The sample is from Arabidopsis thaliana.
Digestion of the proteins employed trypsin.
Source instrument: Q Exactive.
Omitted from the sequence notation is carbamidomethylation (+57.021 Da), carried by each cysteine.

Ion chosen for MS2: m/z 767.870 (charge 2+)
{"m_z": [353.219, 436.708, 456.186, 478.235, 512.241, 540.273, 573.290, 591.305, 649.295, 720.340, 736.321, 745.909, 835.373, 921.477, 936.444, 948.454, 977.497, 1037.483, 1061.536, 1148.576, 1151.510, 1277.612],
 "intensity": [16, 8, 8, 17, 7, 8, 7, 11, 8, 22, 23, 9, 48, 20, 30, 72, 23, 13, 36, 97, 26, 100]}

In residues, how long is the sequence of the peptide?
Length: 13 residues.

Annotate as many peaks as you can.
456.186: b4-H2O
573.290: y5-H2O
591.305: y5
720.340: y6
835.373: y7
948.454: y8
1061.536: y9
1148.576: y10
1277.612: y11

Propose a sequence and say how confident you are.
AWESLLDELSDEK - very strong